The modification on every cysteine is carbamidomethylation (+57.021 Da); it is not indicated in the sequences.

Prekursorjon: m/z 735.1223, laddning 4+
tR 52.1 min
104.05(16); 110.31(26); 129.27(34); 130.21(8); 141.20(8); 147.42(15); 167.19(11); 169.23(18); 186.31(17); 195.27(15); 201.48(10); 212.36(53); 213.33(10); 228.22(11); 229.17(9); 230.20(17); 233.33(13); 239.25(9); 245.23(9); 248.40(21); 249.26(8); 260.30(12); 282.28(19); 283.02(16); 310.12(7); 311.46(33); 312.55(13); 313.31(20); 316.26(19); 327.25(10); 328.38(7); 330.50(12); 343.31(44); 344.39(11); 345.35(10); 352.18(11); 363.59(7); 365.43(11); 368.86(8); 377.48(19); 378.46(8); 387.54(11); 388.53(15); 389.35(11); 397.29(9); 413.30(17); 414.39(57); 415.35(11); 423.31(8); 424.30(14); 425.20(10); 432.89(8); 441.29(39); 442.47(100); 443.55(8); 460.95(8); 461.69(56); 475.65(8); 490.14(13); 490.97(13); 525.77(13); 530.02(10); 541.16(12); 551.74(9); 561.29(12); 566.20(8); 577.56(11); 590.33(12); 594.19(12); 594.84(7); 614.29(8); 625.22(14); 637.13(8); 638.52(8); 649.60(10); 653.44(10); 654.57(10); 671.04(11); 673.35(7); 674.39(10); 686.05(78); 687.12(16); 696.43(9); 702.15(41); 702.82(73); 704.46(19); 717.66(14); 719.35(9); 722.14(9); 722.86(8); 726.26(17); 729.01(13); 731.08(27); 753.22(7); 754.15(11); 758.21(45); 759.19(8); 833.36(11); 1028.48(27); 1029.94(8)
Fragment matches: 110.31 [imm. H] | 129.27 [y1-H2O] | 147.42 [y1] | 248.40 [y2] | 343.31 [b3] | 442.47 [b4] | 443.55 [b4 isotope] | 461.69 [y8^2] | 590.33 [y5] | 653.44 [b6] | 686.05 [y18^3] | 758.21 [y13^2] | 1028.48 [y18^2]
Call: MPNVPNTQPAIMKPTEEHPAYTQITK via the M+1 peak [85%]
Modified residues: none
Elemental formula: C129H206N34O40S2
Monoisotopic mass: 2935.4572 Da
Matched intensity: 28%
Organism: Mus musculus
Order not shown by the fragments: M1-N3, P5-N6, T7-Q8, P9-K13, P14-H18, P19-Y21, T22-I24

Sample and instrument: Species sampled: Mus musculus. The sample: material: retina; genotype: RhoP23H/WT heterozygous; health: retinitis pigmentosa model (autosomal dominant). Protease for the digest: trypsin. MS2 spectra: HCD, acquired on Orbitrap Fusion Lumos. Fragment masses are of low resolution, good to about 0.5 m/z.